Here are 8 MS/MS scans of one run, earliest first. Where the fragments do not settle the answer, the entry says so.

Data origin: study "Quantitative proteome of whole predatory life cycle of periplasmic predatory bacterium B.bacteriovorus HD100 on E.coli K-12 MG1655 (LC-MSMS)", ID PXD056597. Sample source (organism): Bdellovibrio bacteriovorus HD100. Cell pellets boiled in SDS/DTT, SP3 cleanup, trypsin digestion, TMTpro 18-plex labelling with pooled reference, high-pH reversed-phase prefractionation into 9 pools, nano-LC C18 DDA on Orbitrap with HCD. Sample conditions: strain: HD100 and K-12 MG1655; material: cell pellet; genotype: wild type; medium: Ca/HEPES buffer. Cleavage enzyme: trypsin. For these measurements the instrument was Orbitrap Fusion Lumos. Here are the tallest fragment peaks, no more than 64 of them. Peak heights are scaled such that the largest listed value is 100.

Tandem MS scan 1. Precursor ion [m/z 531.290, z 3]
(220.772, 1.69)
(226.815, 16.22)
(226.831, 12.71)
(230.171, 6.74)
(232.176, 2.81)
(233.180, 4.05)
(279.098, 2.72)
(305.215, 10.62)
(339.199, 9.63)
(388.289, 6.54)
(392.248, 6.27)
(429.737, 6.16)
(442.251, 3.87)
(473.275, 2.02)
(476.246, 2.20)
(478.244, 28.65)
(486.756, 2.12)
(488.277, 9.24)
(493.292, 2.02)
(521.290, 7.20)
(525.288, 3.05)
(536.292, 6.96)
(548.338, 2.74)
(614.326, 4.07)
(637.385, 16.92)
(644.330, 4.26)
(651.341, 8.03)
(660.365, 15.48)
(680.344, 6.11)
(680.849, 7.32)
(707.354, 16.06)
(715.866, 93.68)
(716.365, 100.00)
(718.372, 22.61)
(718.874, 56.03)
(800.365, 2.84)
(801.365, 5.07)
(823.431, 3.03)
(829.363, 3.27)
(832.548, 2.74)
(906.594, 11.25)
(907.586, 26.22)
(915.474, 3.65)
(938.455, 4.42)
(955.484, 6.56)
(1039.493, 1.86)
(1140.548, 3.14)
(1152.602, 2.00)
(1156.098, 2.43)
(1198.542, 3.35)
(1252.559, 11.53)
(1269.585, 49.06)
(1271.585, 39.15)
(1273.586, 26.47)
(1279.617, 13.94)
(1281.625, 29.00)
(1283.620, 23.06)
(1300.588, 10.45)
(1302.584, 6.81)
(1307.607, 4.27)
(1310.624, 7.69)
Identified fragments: 637.385: y3 +K(tmtpro)GE | 915.474: y5 +YD | 536.292: y6++ +R | 392.248: b1 +(tmtpro)-S | 521.290: b2 +E | 339.199: b3++ +R | 955.484: b5 +YD | 478.244: b5++ | 660.365: b3-NH3 | 823.431: b4-NH3 | 938.455: b5-NH3 | 493.292: a2 | 525.288: prec-H2O+++ | 305.215: tag ion
Best hit: (tmtpro)-SERYDK(tmtpro)GE - very likely, 90%
Molecular formula: C56[13C]14H112N14[15N]4O23
Matched intensity: 15%
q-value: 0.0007
Measured neutral mass: 1590.848 Da
Stretches of unproven order: Y4-D5, K6-E8

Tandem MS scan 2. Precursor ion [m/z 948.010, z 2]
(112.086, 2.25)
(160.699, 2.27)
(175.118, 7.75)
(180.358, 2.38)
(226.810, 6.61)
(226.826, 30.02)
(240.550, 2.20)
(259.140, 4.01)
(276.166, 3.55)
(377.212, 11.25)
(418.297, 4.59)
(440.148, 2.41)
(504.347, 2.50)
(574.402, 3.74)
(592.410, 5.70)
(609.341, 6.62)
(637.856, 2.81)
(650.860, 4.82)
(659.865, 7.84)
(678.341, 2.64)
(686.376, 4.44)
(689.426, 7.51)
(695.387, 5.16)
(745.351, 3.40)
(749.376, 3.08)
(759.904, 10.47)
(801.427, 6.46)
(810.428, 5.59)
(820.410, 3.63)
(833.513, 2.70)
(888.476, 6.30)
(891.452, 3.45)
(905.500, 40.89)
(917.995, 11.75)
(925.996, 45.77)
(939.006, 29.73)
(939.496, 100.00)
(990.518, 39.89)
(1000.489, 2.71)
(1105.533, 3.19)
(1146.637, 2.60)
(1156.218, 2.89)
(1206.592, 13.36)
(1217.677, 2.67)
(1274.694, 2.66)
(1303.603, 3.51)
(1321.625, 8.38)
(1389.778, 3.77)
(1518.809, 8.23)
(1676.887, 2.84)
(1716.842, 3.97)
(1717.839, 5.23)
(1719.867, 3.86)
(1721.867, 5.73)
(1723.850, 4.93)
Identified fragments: 175.118: y1 +R | 276.166: y2 +T | 377.212: y3 +T | 678.341: y6 +TAE | 749.376: y7 +A | 820.410: y8 +A | 891.452: y9 +A | 990.518: y10 +V | 1105.533: y11 +D | 1206.592: y12 +T | 1321.625: y13 +D | 418.297: b1 +(tmtpro)-I | 574.402: b2 +R | 689.426: b3 +D | 905.500: b5 +TD | 1146.637: b8 +VAA | 1217.677: b9 +A | 609.341: b9++ | 659.865: b10++ +T | 695.387: b11++ +A | 1518.809: b12 +E | 759.904: b12++ | 810.428: b13++ +T | 259.140: y2-NH3 | 1303.603: y13-H2O | 888.476: b5-NH3 | 650.860: b10-H2O++ | 686.376: b11-H2O++ | 801.427: b13-H2O++ | 939.006: prec-H2O++ | 939.496: prec-NH3++ | 112.086: imm R-NH3
Best hit: (tmtpro)-IRDTDVAAATAETTR - near certain, 99%
Molecular formula: C72[13C]7H136N22[15N]2O29
Matched intensity: 70%
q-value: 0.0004
Measured neutral mass: 1894.005 Da
Stretches of unproven order: none

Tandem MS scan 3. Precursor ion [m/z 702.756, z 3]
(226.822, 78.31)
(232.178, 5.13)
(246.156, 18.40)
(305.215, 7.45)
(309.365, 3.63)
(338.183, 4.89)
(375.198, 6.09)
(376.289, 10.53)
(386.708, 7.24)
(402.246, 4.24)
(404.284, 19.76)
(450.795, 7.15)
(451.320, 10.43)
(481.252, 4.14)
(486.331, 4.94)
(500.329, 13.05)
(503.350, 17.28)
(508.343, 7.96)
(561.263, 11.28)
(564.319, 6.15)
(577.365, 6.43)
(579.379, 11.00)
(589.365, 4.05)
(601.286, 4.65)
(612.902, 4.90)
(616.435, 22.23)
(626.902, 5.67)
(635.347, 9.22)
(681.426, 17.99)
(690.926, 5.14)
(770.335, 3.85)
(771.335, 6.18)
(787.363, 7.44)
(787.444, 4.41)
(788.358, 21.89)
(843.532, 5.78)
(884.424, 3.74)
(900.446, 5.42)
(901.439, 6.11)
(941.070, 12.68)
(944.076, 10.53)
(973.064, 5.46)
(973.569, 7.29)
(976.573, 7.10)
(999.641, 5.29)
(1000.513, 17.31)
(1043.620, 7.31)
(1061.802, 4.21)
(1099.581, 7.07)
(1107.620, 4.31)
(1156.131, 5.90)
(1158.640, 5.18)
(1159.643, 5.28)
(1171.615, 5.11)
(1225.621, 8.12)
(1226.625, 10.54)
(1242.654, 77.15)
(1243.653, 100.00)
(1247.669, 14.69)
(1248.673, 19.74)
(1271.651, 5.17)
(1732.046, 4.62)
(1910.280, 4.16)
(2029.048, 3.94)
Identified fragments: 451.320: y1 +K(tmtpro) | 508.343: y2 +G | 579.379: y3 +A | 1107.620: y8 | 450.795: b2++ +(tmtpro)-YK(tmtpro) | 999.641: b3 +V | 500.329: b3++ | 577.365: b5++ +PG | 626.902: b6++ +V | 690.926: b7++ +Q | 1043.620: y8-CH4SO | 681.426: prec-CH4SO+++ | 305.215: tag ion
Best hit: (tmtpro)-YK(tmtpro)VPGVQM(ox)AGK(tmtpro) - very likely, 90%
Molecular formula: C77[13C]21H163N17[15N]6O24S
Matched intensity: 14%
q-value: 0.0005
Measured neutral mass: 2105.246 Da
Stretches of unproven order: Y1-K2, P4-G5
Likely also present: (tmtpro)-VVLPEGEEAR (2+, m/z 701.90): 246.156: y2 | 375.198: y3 | 503.350: b2 | 561.263: y5 | 616.435: b3 | 787.363: y7 | 900.446: y8

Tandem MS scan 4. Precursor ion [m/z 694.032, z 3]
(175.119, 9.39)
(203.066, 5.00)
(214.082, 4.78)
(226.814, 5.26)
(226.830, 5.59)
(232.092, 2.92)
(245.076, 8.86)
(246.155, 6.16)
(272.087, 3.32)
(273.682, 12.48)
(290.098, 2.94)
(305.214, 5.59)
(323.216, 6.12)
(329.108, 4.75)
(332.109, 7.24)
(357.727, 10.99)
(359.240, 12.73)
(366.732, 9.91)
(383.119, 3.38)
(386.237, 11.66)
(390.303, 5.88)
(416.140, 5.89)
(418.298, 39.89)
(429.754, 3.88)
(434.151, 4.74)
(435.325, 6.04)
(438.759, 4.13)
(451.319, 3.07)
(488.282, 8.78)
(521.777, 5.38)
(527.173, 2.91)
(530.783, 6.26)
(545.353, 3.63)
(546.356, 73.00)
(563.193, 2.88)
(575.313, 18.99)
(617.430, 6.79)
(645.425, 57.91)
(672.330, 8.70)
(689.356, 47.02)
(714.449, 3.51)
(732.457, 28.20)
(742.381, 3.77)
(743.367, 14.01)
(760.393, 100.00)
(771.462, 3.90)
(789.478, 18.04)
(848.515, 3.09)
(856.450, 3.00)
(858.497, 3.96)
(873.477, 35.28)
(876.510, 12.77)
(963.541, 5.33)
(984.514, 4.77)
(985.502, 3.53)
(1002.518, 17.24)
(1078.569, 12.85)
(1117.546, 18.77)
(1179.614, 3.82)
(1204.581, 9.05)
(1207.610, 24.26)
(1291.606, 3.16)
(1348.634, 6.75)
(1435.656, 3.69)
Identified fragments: 175.119: y1 +R | 246.155: y2 +A | 359.240: y3 +L | 488.282: y4 +E | 575.313: y5 +S | 689.356: y6 +N | 760.393: y7 +A | 873.477: y8 +I | 1002.518: y9 +E | 1117.546: y10 +D | 1204.581: y11 +S | 1291.606: y12 +S | 1348.634: y13 +G | 1435.656: y14 +S | 418.298: b1 +(tmtpro)-I | 546.356: b2 +Q | 645.425: b3 +V | 732.457: b4 +S | 789.478: b5 +G | 876.510: b6 +S | 963.541: b7 +S | 1078.569: b8 +D | 1207.610: b9 +E | 672.330: y6-NH3 | 742.381: y7-H2O | 743.367: y7-NH3 | 856.450: y8-NH3 | 984.514: y9-H2O | 985.502: y9-NH3 | 714.449: b4-H2O | 771.462: b5-H2O | 858.497: b6-H2O | 390.303: a1 | 617.430: a3 | 848.515: a6 | 1179.614: a9 | 203.066: internal SD | 214.082: internal SGS-H2O | 232.092: internal SGS | 245.076: internal DE | 272.087: internal SSD-H2O | 290.098: internal SSD | 332.109: internal SDE | 305.214: tag ion
Best hit: (tmtpro)-IQVSGSSDEIANSELAR - likely, 65%; alternatively (tmtpro)-IQVSGSSDEIANSEIAR - long shot, 35%
Measured neutral mass: 2079.074 Da

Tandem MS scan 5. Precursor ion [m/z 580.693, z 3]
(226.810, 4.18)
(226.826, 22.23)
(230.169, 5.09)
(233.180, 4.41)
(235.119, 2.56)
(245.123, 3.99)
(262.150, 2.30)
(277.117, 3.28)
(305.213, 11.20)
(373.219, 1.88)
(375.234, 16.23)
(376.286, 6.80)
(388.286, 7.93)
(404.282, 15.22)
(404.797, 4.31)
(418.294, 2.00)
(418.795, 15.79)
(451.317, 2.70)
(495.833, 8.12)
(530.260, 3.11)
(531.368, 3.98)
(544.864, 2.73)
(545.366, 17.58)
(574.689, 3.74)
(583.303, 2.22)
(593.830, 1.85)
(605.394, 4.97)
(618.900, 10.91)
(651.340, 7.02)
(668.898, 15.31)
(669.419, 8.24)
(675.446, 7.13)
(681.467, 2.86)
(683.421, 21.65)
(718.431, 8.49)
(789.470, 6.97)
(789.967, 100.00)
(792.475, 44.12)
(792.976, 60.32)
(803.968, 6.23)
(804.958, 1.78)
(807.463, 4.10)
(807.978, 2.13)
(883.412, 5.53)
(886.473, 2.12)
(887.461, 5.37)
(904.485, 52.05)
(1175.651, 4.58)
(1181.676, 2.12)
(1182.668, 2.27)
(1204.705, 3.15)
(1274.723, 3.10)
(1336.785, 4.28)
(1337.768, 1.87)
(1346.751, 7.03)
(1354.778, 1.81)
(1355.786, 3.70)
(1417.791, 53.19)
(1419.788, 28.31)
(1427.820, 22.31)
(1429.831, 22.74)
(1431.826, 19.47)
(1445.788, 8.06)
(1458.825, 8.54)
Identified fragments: 262.150: y2 +SR | 375.234: y3 +L | 651.340: y5 +FE | 904.485: y8 +PGV | 1336.785: y9 +K(tmtpro) | 668.898: y9++ | 404.282: b1 +(tmtpro)-V | 418.795: b2++ +K(tmtpro) | 495.833: b4++ +PG | 545.366: b5++ +V | 618.900: b6++ +F | 683.421: b7++ +E | 245.123: y2-NH3 | 886.473: y8-H2O | 887.461: y8-NH3 | 376.286: a1 | 574.689: prec-H2O+++ | 530.260: internal PGVFE | 305.213: tag ion
Best hit: (tmtpro)-VK(tmtpro)PGVFELSR - toss-up, 50%; alternatively (tmtpro)-VK(tmtpro)PGVFEISR - toss-up, 50%
Measured neutral mass: 1739.057 Da

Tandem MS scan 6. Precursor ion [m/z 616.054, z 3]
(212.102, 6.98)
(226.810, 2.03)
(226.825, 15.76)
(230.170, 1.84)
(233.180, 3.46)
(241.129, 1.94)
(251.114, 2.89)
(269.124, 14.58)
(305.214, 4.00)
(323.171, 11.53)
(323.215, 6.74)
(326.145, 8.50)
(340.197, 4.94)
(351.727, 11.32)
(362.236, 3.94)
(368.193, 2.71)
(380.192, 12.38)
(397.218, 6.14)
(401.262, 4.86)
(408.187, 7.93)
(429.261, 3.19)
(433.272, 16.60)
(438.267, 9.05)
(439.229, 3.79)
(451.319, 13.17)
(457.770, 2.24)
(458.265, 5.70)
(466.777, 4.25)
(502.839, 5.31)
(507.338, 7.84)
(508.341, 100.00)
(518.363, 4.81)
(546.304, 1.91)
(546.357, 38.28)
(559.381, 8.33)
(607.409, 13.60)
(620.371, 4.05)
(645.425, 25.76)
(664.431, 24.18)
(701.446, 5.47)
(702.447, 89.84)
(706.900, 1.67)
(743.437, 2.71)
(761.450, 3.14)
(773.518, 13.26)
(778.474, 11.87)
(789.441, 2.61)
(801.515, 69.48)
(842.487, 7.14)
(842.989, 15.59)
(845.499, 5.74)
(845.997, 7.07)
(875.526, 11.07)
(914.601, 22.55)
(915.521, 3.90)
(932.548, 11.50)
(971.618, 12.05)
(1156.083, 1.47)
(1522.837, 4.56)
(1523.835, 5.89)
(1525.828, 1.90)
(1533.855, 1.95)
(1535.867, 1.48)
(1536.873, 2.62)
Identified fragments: 451.319: y1 +K(tmtpro) | 508.341: y2 +G | 607.409: y3 +V | 664.431: y4 +G | 778.474: y5 +N | 875.526: y6 +P | 438.267: y6++ | 932.548: y7 +G | 466.777: y7++ | 362.236: b1 +(tmtpro)-G | 433.272: b2 +A | 546.357: b3 +I | 645.425: b4 +V | 702.447: b5 +G | 801.515: b6 +V | 914.601: b7 +I | 971.618: b8 +G | 761.450: y5-NH3 | 915.521: y7-NH3 | 458.265: y7-NH3++ | 518.363: a3 | 773.518: a6 | 212.102: internal PN | 269.124: internal GPN | 326.145: internal GPNG | 368.193: internal PNGV | 305.214: tag ion
Best hit: (tmtpro)-GAIVGVIGPNGVGK(tmtpro) - near certain, 99%
Molecular formula: C71[13C]14H146N18[15N]4O22
Matched intensity: 73%
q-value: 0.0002
Measured neutral mass: 1845.140 Da
Stretches of unproven order: none

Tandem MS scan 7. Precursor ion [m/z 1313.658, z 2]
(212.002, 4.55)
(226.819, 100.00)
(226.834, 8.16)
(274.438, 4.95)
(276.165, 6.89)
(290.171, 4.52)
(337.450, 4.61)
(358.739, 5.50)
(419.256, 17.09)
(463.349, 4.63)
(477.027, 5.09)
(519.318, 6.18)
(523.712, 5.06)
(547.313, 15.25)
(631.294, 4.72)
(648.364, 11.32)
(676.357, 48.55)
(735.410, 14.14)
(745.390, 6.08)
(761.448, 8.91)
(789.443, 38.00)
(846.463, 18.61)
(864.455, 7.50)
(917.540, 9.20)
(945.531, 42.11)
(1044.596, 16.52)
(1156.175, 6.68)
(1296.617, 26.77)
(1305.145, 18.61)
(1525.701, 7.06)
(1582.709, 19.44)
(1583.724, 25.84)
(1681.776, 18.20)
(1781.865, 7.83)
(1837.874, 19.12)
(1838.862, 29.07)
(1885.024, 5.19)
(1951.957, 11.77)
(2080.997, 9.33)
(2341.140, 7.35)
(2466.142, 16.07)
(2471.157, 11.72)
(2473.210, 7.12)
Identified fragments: 276.165: y2 +TR | 735.410: y6 | 864.455: y7 +E | 1296.617: y11 | 1525.701: y14 +GGD | 1582.709: y15 +G | 1681.776: y16 +V | 1837.874: y18 +GV | 419.256: b1 +(tmtpro)-N | 547.313: b2 +Q | 676.357: b3 +E | 789.443: b4 +I | 846.463: b5 +G | 945.531: b6 +V | 1044.596: b7 +V | 519.318: a2 | 648.364: a3 | 761.448: a4 | 917.540: a6 | 1305.145: prec-NH3++ | 1583.724: y15 isotope
Best hit: (tmtpro)-NQEIGVVGGGDTAMEEAQFLTR - near certain, 99%
Molecular formula: C105[13C]7H181N29[15N]2O39S
Matched intensity: 59%
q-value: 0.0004
Measured neutral mass: 2625.301 Da
Stretches of unproven order: G9-D11, T12-E15, A17-L20, T21-R22

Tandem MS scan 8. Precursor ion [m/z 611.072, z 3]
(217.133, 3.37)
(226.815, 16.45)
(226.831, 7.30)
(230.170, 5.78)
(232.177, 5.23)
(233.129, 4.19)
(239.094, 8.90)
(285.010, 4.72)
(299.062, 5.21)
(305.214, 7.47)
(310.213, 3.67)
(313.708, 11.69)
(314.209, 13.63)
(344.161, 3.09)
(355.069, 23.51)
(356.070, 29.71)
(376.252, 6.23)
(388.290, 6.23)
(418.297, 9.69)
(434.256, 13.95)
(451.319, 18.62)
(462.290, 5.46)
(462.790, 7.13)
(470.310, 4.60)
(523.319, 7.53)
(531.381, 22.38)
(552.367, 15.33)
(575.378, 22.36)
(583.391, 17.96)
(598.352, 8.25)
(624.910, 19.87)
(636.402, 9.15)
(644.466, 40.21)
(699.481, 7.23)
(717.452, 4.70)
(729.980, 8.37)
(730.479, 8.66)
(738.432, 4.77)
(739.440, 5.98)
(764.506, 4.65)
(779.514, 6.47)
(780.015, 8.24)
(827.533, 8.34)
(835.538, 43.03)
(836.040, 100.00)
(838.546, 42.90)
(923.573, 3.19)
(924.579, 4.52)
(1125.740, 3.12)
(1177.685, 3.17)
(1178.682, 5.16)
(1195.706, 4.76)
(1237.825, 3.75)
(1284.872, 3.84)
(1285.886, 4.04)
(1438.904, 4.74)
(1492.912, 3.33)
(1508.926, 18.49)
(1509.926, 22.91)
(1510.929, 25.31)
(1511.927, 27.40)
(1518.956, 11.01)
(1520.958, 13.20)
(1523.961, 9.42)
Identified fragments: 583.391: y5 | 1284.872: y9 | 699.481: y10++ +L | 434.256: b1 +(tmtpro)-E | 717.452: b4 +LGL | 575.378: b5++ +K(tmtpro) | 624.910: b6++ +V | 729.980: b8++ +PL | 779.514: b9++ +V | 305.214: tag ion | 730.479: b8++ isotope | 780.015: b9++ isotope | 1285.886: y9 isotope
Best hit: (tmtpro)-ELGLK(tmtpro)VPLVVR - very likely, 90%
Molecular formula: C73[13C]14H153N17[15N]4O20
Matched intensity: 16%
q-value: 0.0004
Measured neutral mass: 1830.194 Da
Stretches of unproven order: G3-L4, P7-L8, V10-R11